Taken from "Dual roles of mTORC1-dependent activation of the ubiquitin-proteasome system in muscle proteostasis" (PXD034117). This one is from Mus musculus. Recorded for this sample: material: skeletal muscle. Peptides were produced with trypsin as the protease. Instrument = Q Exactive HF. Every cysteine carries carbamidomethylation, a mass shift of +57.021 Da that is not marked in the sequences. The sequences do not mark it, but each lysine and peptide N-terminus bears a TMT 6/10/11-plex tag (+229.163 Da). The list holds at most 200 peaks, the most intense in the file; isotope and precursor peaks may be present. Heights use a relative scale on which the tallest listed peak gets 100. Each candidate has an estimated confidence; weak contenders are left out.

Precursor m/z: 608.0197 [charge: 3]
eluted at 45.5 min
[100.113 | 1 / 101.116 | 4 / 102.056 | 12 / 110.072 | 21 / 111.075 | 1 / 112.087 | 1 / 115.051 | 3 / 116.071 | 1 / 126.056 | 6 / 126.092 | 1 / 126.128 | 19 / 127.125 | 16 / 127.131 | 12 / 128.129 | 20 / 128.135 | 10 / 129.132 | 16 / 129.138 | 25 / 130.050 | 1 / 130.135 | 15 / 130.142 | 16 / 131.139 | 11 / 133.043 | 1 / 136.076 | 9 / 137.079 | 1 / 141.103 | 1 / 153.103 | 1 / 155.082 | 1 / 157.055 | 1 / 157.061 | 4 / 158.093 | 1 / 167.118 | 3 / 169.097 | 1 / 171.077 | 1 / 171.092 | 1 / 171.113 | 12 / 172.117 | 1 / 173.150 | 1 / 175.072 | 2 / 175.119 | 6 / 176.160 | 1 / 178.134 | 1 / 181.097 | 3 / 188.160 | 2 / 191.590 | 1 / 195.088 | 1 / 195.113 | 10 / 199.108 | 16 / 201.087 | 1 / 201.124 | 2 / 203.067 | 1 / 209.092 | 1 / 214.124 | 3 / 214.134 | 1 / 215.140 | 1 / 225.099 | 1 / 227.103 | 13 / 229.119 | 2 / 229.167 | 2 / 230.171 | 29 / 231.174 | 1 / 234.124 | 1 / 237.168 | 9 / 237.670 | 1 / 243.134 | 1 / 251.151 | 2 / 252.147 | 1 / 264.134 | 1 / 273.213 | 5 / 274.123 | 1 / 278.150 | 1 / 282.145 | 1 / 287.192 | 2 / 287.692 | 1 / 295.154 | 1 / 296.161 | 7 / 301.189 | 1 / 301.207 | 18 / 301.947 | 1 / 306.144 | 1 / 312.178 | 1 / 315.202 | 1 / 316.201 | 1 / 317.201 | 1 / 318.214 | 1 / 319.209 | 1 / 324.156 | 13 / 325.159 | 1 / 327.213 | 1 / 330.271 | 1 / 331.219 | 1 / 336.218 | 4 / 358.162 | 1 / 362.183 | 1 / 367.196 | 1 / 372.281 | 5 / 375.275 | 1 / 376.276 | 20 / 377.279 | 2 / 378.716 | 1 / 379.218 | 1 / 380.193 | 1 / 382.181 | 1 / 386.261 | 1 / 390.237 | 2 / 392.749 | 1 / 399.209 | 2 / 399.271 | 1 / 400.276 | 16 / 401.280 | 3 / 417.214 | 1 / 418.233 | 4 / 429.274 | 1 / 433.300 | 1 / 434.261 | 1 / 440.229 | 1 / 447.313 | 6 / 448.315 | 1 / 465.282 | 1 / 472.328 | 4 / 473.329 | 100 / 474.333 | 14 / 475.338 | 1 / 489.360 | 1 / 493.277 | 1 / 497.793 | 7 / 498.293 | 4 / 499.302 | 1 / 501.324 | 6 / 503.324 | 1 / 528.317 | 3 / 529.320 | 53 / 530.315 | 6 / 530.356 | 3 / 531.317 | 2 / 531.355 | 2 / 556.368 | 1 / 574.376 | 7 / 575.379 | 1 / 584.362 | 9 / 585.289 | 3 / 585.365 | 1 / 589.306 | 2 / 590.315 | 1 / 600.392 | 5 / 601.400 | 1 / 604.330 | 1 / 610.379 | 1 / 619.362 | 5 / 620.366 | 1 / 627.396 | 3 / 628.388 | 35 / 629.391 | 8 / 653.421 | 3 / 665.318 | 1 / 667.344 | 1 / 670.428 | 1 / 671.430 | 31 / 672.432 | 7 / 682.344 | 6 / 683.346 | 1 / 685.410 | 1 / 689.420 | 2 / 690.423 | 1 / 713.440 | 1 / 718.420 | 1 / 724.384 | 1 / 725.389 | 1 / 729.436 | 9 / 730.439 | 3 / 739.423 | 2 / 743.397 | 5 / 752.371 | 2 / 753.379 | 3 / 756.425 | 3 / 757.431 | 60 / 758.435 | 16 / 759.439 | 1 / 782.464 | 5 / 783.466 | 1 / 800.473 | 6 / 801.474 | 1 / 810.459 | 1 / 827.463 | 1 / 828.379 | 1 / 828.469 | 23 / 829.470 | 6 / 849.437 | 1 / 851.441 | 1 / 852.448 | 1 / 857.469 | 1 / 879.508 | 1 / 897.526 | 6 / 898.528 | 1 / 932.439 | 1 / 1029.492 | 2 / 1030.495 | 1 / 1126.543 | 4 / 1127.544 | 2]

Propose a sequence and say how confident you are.
AVEVEAPPEPTPK - 99%

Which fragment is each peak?
102.056: immonium E, 126.128: reporter ion, 127.125: reporter ion, 127.131: reporter ion, 128.129: reporter ion, 128.135: reporter ion, 129.132: reporter ion, 129.138: reporter ion, 130.135: reporter ion, 130.142: reporter ion, 131.139: reporter ion, 141.103: int AP-CO, 167.118: int PP-CO, 169.097: int AP, 171.113: int PT-CO, 172.117: int PT-CO M+1, 181.097: int PT-H2O, 195.113: int PP, 199.108: int PT, 201.087: int EA, 201.124: int VE-CO, 209.092: int PE-H2O, 227.103: int PE, 229.119: int VE, 230.171: cleaved tag, 231.174: cleaved tag M+1, 237.168: y2++, 237.670: y2++ M+1, 273.213: a1, 278.150: int PTP-H2O, 296.161: int PTP, 301.207: b1, 306.144: int PPE-H2O, 324.156: int PPE, 325.159: int PPE M+1, 327.213: y4-H2O++, 336.218: y4++, 358.162: int EVE, 372.281: a2, 376.276: y1, 377.279: y1 M+1, 400.276: b2, 401.280: b2 M+1, 473.329: y2, 474.333: y2 M+1, 475.338: y2 M+2, 497.793: y7++, 498.293: y7++ M+1, 501.324: a3, 529.320: b3, 556.368: y3-H2O, 574.376: y3, 575.379: y3 M+1, 600.392: a4, 601.400: a4 M+1, 610.379: b4-H2O, 628.388: b4, 629.391: b4 M+1, 653.421: y4-H2O, 671.430: y4, 672.432: y4 M+1, 729.436: a5, 730.439: a5 M+1, 739.423: b5-H2O, 757.431: b5, 758.435: b5 M+1, 759.439: b5 M+2, 782.464: y5-H2O, 783.466: y5-H2O M+1, 800.473: y5, 801.474: y5 M+1, 810.459: b6-H2O, 828.469: b6, 829.470: b6 M+1, 879.508: y6-H2O, 897.526: y6, 898.528: y6 M+1

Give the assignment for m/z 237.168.
The ion at m/z 237.168 is y2++, corresponding to the last 2 residues (PK), charge 2+.